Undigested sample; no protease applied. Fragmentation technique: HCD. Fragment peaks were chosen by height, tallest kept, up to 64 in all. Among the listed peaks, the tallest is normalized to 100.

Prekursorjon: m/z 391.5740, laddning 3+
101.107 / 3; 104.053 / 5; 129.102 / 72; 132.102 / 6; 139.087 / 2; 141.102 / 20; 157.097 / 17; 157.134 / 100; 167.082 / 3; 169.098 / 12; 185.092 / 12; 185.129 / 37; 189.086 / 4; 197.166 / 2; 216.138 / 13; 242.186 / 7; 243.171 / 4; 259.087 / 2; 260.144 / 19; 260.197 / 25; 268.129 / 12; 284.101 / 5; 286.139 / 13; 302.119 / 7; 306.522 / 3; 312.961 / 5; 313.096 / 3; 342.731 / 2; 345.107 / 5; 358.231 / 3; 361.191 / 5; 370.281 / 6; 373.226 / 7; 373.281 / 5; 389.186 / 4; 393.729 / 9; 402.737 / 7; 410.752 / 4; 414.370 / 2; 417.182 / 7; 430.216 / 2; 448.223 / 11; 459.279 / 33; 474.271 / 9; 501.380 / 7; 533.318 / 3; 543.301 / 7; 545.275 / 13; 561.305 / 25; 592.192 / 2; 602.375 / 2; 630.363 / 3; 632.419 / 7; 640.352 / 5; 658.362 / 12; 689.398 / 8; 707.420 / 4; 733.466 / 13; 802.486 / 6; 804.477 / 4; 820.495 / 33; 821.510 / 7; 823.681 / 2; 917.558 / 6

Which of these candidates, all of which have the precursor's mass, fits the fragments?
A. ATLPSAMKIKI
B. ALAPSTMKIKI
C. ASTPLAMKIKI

B
How many b and y ions does each candidate match? 5 for A, 11 for B and 5 for C.

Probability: 99%
Fragment matches:
101.11 → imm K
104.05 → imm M
132.10 → y1
141.10 → int(AP-CO)
157.10 → int(PS-CO)
157.13 → a2
167.08 → int(PS-H2O)
169.10 → int(AP)
185.09 → int(PS)
185.13 → b2
189.09 → int(ST)
242.19 → y2-H2O
243.17 → y2-NH3
260.14 → int(MK)
260.20 → y2
268.13 → int(PST-H2O)
286.14 → int(PST)
306.52 → y8³⁺
358.23 → y6-H2O²⁺
361.19 → int(TMK)
370.28 → int(KIK)
373.23 → int(MKI)
373.28 → y3
410.75 → y7²⁺
417.18 → int(PSTM)
448.22 → int(STMK)
459.28 → y8²⁺
501.38 → y4
545.28 → int(PSTMK)
632.42 → y5
658.36 → int(PSTMKI)
733.47 → y6
802.49 → y7-H2O
820.50 → y7
917.56 → y8